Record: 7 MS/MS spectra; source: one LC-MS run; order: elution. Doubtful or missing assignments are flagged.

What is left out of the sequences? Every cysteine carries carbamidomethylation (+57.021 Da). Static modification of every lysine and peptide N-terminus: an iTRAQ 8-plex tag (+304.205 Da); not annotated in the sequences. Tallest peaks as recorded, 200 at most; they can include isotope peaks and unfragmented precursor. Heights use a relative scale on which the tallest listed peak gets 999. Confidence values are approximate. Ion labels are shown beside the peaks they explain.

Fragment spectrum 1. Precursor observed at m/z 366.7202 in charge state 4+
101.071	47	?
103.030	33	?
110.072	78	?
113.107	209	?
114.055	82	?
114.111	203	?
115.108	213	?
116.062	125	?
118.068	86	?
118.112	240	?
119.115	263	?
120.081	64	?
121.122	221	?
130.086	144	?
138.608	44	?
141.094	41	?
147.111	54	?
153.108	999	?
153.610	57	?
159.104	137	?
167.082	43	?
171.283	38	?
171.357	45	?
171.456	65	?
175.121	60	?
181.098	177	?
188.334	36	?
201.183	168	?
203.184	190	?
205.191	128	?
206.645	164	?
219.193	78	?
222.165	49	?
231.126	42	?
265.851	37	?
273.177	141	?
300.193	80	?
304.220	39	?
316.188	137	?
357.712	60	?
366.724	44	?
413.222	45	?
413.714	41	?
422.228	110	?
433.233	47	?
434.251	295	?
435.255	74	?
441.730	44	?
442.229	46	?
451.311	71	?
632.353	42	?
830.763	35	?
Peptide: no confident match

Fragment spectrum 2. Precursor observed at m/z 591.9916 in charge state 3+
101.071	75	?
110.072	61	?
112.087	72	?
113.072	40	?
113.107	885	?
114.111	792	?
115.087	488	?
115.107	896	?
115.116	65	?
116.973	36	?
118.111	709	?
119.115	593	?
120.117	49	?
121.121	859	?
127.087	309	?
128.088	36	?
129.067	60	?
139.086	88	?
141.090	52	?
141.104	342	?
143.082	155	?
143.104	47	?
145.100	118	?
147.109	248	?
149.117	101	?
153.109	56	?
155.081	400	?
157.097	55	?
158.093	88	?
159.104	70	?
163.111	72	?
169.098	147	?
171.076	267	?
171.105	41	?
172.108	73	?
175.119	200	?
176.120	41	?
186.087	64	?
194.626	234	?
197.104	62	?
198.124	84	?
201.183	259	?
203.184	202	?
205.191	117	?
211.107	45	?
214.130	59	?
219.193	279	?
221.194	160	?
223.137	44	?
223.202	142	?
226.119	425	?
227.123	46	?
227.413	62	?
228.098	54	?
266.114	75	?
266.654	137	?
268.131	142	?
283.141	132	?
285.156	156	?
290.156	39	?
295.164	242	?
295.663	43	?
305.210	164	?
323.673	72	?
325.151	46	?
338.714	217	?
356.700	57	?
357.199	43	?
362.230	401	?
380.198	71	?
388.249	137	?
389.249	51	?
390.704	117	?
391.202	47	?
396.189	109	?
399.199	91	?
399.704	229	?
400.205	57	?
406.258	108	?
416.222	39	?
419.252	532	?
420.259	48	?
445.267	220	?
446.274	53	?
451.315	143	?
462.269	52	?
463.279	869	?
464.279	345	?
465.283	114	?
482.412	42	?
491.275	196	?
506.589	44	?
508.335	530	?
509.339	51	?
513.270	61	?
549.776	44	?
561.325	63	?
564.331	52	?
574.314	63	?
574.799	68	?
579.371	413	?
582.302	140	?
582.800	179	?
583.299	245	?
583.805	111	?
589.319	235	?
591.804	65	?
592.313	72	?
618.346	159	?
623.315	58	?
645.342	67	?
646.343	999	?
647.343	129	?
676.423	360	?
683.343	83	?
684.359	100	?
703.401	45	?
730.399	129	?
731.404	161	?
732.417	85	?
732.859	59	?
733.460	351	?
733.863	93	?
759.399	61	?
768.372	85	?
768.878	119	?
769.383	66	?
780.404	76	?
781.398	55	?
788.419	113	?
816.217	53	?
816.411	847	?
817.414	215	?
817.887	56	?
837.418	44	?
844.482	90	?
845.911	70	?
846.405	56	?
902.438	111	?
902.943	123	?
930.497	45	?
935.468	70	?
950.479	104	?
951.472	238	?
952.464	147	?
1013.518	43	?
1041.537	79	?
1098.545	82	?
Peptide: unknown

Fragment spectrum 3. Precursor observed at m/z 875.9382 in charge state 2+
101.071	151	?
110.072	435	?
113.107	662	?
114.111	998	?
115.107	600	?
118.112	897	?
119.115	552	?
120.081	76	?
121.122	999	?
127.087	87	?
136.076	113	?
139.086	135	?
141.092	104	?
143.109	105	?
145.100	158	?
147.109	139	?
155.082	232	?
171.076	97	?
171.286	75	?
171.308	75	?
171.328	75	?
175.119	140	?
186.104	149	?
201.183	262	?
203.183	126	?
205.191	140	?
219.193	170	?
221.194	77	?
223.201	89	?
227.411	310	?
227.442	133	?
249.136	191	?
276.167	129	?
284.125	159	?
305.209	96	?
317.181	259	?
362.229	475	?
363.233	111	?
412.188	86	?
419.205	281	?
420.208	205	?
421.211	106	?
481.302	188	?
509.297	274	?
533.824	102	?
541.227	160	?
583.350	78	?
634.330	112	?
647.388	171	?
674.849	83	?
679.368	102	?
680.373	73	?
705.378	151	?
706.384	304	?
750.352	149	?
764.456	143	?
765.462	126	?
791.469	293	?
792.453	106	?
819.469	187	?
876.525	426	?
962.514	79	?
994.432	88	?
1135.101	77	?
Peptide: no peptide assigned

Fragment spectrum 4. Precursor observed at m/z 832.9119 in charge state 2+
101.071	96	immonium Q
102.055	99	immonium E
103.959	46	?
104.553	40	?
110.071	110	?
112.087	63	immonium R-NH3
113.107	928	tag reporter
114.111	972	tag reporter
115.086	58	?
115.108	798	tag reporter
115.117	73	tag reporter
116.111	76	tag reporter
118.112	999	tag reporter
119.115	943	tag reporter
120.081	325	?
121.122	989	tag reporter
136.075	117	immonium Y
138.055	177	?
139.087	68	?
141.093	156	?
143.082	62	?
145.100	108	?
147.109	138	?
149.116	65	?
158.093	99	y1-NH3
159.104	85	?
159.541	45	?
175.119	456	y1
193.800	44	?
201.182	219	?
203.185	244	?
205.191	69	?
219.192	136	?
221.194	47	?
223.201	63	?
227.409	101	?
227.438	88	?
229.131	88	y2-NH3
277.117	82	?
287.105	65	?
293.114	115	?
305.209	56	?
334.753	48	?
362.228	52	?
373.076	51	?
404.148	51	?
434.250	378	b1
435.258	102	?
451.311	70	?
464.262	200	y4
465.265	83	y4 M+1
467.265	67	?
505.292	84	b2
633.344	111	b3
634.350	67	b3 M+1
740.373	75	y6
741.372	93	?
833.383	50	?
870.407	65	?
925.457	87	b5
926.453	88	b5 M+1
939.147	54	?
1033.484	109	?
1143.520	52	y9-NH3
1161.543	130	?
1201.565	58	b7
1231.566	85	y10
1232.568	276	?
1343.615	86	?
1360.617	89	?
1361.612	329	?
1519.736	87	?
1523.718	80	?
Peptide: EAQYEFEFAAR
How sure: 80%

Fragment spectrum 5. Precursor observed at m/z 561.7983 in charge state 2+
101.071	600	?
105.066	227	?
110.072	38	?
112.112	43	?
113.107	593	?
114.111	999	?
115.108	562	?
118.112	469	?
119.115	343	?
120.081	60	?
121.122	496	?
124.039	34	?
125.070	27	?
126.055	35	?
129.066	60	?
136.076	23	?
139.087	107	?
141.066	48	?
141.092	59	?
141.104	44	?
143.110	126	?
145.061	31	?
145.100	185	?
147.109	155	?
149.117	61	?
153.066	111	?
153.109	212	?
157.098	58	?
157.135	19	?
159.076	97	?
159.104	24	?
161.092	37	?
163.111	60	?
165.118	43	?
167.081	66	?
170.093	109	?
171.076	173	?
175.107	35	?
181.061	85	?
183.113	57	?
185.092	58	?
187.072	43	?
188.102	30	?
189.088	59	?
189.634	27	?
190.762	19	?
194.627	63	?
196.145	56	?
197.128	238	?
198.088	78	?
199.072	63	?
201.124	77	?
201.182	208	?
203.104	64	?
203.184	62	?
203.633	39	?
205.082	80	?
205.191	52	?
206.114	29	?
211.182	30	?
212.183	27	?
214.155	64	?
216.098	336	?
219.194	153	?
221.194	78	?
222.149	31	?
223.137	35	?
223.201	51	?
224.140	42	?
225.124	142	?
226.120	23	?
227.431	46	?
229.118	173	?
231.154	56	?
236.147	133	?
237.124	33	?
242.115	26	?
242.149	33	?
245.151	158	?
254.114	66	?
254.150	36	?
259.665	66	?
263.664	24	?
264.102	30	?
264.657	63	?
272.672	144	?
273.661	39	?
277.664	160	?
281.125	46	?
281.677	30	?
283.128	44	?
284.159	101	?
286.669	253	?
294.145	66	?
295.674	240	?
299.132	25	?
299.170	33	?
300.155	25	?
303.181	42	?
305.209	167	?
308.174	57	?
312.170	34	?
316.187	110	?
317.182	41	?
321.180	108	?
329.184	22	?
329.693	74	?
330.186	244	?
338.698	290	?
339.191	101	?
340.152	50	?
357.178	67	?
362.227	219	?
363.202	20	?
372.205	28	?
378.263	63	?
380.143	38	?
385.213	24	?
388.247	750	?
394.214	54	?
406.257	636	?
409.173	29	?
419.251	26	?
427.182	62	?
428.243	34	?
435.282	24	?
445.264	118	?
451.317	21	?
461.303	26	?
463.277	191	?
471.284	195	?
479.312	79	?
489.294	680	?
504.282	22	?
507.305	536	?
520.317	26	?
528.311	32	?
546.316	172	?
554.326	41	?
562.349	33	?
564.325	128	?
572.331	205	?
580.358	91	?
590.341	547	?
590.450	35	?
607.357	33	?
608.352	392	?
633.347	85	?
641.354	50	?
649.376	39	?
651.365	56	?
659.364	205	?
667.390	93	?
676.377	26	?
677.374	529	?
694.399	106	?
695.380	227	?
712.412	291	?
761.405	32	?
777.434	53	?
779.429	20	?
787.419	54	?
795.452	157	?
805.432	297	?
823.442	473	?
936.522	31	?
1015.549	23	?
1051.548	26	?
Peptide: unassigned

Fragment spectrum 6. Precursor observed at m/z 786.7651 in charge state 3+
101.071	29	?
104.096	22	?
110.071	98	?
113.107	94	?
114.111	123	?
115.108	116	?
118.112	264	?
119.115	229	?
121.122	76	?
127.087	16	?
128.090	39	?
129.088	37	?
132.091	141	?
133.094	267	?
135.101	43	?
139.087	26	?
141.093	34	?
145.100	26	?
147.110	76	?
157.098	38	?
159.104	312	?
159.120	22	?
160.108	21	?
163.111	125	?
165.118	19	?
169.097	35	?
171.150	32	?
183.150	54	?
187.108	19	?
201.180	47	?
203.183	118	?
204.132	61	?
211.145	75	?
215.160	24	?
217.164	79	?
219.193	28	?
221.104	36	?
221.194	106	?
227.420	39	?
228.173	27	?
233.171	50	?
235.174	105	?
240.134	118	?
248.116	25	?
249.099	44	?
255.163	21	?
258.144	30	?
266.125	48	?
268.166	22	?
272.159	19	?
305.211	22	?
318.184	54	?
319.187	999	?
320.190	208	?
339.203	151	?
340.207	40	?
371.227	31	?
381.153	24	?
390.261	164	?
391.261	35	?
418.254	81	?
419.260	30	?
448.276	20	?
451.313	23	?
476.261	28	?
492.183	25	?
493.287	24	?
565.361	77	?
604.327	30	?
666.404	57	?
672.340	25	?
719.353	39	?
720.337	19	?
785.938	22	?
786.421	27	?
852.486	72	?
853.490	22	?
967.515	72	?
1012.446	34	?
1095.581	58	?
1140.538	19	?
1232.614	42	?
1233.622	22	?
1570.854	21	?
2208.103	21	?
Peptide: unassigned

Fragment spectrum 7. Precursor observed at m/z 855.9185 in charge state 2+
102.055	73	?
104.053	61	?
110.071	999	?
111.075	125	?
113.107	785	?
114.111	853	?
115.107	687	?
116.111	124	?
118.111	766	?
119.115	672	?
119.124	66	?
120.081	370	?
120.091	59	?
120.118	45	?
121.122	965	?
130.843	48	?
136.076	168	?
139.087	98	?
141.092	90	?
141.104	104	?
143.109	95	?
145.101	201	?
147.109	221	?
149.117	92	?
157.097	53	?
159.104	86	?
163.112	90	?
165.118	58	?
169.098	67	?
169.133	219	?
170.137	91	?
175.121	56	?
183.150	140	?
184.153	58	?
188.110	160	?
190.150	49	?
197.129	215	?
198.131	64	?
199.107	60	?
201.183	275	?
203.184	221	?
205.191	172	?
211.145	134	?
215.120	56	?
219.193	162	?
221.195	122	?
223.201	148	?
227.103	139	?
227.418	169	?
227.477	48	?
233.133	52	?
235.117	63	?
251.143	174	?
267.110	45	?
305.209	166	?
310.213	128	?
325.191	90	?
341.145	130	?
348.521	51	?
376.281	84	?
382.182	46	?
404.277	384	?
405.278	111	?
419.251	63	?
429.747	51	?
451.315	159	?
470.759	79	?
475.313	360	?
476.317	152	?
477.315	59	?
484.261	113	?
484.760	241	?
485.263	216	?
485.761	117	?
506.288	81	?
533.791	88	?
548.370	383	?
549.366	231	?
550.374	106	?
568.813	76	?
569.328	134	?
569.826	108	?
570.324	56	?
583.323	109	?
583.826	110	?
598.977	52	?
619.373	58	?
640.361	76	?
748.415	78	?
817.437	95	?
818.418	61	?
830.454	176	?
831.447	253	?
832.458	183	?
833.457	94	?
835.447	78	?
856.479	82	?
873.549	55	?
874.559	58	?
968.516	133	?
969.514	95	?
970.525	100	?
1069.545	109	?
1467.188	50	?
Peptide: unassigned

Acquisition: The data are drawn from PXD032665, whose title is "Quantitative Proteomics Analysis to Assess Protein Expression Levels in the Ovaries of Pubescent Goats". The sample was sourced from Capra hircus. Experimental condition: strain: Anhui white goat; material: ovary; itraq mix: prepubertal and pubertal ovaries. Proteins were subjected to digestion with trypsin. Acquired on Q Exactive HF.